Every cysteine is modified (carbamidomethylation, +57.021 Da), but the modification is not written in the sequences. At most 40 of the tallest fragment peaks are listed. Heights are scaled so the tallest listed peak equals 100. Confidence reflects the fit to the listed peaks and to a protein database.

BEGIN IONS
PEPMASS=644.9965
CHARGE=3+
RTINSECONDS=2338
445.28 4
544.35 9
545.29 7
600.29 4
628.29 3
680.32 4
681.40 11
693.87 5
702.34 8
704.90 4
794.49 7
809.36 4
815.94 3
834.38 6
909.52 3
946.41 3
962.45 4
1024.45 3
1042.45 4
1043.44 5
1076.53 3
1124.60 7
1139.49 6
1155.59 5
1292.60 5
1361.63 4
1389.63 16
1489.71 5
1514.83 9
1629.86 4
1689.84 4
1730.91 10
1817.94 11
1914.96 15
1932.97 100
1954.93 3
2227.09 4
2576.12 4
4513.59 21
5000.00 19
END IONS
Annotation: [(445.28, "y4"), (544.35, "y5 +V"), (681.40, "y6 +H"), (794.49, "y7 +L"), (909.52, "y8 +D"), (1124.60, "y10 +SQ"), (693.87, "y12^2 +VY"), (1514.83, "y13 +K"), (1629.86, "y14 +D"), (1730.91, "y15 +T"), (1817.94, "y16 +S"), (809.36, "b7"), (1024.45, "b9 +SQ"), (1139.49, "b10 +D"), (1389.63, "b12 +LH"), (628.29, "b6-H2O"), (1361.63, "a12"), (1932.97, "prec")]
Shortlist:
- DSTDKVYSQDLHVIQGK (confidence 0.99)
Formula: C83H133N23O30
Theoretical neutral mass: 1931.9589 Da
Error: +4.5 ppm
Explained intensity: 61%
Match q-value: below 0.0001
Observed mass: 1931.968 Da
Residues whose order the peaks leave open: V6-Y7, S8-Q9, I14-K17

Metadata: Species of origin: Adineta vaga. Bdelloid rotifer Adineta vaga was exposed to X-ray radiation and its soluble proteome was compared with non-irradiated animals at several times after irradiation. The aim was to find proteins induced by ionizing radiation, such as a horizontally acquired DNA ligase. Conditions of this sample: material: whole animal soluble protein extract. Proteins were cut into peptides with trypsin. Spectrometer: timsTOF Pro.